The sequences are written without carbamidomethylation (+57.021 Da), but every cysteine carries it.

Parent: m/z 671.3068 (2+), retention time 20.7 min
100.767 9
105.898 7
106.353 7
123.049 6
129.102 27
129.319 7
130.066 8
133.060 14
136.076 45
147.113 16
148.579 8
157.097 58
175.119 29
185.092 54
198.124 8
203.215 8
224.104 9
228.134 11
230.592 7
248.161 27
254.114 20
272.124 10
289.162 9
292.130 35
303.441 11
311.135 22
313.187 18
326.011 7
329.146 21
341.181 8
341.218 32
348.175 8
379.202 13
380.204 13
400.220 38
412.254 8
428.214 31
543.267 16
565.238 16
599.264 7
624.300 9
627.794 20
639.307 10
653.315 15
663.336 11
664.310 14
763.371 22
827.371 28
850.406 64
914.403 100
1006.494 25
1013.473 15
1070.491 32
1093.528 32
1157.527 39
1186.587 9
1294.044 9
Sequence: SPSGVSYVM[+15.9949]ENR
How sure: 99%
Not ruled out: -
Mass error: -3.0 ppm
Organism: Mycobacterium tuberculosis
Observed mass: 1340.599 Da
Order not shown by the fragments: M9-E10
Peak assignments:
imm Y 136.076
a2 157.097
y1 175.119
b2 185.092
b3-H2O 254.114
b3 272.124
y2 289.162
b4-H2O 311.135
b4 329.146
int(PSGV) 341.181
a5 400.220
b5 428.214
y4 565.238
y11^2+ 627.794
p-CH4SO^2+ 639.307
y5 664.310
y6-CH4SO 763.371
y6 827.371
y7-CH4SO 850.406
y7 914.403
y9-CH4SO 1006.494
y8 1013.473
y9 1070.491
y10-CH4SO 1093.528
y10 1157.527

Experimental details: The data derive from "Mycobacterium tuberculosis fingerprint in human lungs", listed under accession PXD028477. The study covers Homo sapiens and Mycobacterium tuberculosis H37Rv. The protein sample was treated with trypsin for digestion. Spectra from Q Exactive HF-X.